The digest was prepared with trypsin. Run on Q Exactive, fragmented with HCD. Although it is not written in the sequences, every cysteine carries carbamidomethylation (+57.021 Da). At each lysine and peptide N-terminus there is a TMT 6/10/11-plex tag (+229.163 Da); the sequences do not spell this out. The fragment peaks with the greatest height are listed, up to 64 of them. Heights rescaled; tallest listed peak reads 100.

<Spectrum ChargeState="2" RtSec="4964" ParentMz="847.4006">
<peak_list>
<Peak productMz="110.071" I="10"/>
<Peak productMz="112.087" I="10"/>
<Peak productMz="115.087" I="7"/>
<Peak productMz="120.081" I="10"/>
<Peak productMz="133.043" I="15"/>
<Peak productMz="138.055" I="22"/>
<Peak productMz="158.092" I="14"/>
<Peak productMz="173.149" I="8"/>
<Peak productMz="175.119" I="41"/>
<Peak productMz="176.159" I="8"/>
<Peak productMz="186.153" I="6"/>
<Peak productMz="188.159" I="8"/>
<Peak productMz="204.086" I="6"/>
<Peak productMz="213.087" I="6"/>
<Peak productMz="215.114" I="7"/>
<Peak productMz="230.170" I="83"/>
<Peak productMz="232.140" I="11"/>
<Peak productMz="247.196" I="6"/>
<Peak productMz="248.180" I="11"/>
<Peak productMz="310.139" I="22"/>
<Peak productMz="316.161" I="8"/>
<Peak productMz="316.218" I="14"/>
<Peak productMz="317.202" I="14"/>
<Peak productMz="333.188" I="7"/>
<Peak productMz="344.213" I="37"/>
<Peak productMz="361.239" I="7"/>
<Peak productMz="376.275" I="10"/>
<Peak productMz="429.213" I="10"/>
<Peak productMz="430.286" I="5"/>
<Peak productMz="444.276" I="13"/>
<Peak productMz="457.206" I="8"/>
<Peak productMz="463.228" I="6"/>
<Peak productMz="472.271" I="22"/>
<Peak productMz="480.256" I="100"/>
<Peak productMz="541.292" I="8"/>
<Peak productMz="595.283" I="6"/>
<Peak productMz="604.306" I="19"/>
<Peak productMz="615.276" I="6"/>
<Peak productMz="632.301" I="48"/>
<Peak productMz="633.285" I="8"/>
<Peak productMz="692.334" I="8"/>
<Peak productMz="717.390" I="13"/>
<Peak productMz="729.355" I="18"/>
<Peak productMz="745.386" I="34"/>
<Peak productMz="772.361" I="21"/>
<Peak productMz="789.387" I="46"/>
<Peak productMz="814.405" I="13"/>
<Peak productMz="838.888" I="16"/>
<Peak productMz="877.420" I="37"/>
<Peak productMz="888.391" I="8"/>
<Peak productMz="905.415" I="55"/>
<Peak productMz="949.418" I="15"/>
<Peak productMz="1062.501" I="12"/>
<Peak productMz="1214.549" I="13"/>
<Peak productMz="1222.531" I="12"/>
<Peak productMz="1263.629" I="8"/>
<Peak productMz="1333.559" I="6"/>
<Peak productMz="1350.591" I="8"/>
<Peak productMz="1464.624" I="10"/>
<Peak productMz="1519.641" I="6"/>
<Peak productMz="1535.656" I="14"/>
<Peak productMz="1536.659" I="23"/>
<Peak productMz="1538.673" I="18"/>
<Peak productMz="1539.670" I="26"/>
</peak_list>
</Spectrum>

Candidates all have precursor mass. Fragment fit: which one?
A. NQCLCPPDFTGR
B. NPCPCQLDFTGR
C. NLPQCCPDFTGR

Chosen: A (NQCLCPPDFTGR).

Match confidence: secure
Peak annotations:
y(1)	175.119
y(2)	232.140
y(3)	333.188
y(4)	480.256
y(5)	595.283
y(6)	692.334
y(7)	789.387
y(8)	949.418
y(9)	1062.501
y(10)	1222.531
y(11)	1350.591
b(1)	344.213
b(2)	472.271
b(3)	632.301
b(4)	745.386
b(5)	905.415
b(8)	1214.549
y(1)-NH3	158.092
y(2)-NH3	215.114
y(3)-NH3	316.161
y(4)-NH3	463.228
y(7)-NH3	772.361
y(11)-NH3	1333.559
b(3)-NH3	615.276
b(5)-NH3	888.391
a(1)	316.218
a(2)	444.276
a(3)	604.306
a(4)	717.390
a(5)	877.420
prec-NH3^2+	838.888
int. PD	213.087
int. PPD	310.139
int. PPDF	457.206
Imm-R-NH3	112.087
Imm-F	120.081
Imm-C(cam)	133.043
whole tag	230.170